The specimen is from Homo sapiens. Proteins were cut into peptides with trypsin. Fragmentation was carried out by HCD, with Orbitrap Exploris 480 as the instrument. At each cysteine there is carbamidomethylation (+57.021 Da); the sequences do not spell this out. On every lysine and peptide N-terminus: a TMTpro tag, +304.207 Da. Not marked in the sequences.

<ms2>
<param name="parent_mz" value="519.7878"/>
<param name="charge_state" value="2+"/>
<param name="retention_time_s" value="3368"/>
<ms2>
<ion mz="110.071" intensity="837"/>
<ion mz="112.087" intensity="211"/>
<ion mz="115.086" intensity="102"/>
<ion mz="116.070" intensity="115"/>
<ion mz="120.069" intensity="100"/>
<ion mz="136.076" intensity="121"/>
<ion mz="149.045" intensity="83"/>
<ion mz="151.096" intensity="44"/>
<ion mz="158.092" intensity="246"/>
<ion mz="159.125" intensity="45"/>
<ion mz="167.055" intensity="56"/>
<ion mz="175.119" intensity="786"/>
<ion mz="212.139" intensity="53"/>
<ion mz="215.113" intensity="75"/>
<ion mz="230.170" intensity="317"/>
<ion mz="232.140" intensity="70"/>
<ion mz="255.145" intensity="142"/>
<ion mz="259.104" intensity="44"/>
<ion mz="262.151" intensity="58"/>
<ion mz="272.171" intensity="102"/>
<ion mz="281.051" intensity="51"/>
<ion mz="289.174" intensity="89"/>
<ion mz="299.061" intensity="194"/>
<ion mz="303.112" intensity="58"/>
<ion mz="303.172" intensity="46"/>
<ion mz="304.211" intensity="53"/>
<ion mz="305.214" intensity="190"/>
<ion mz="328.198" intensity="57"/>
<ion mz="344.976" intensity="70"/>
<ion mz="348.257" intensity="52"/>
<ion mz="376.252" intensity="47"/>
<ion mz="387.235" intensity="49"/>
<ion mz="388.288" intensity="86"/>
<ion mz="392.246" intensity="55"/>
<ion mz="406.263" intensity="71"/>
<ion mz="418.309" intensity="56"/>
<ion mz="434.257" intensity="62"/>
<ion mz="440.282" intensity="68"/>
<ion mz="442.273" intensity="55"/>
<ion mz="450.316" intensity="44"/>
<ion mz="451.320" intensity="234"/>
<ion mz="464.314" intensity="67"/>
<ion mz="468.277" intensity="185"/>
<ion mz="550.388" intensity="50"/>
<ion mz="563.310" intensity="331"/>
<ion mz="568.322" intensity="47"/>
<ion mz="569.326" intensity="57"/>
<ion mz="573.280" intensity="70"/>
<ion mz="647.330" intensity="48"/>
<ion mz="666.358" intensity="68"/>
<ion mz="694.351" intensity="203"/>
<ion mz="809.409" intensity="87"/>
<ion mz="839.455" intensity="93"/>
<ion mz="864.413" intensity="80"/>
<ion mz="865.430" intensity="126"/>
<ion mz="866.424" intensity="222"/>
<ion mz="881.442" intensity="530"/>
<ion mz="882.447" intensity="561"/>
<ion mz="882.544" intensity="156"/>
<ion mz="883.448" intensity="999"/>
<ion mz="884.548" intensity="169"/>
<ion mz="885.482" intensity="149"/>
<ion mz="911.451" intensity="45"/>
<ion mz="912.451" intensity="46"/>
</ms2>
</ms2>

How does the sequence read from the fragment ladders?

In neutral form, the 2+ precursor at m/z 519.7878 has a mass of 1037.561 Da.

Beginning at water plus a proton (19.018), read the y ions from the C-terminus:
y1 175.119: +156.101 = R
y2 232.140: +57.021 = G
y? 647.330: +415.190 = a stretch that the mass alone does not identify
MH+ exceeds the last y ion by 391.24, corresponding to S with the terminal +304.21

We read the b series from the N-terminus, starting from a proton (1.007):
b1 392.246: +391.239 = S with the terminal +304.21
b3 563.310: +171.064 = possibly G + N
b4 694.351: +131.041 = M
MH+ - H2O - last b ion: 326.21 = a stretch that the mass alone does not identify

Joining the ladders at b 694.351 and y 232.140: 113.08 = L/I

From these steps alone: S[171.064 Da]MLGR. I and L are not distinguished.

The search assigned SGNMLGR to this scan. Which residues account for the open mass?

171.064 Da is GN, whose residues add up to 171.064.
The whole peptide comes to 1037.561 Da, against 1037.561 measured.

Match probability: 98%
Marked peaks: y1+ = 175.119 | y2+ = 232.140 | y6+ = 647.330 | b1+ = 392.246 | b3+ = 563.310 | b4+ = 694.351 | y1-NH3+ = 158.092 | y2-NH3+ = 215.113 | y3-NH3+ = 328.198 | y5-NH3+ = 573.280 | a4+ = 666.358 | internal GNM = 303.112 | imm. R-NH3 = 112.087 | tag ion = 305.214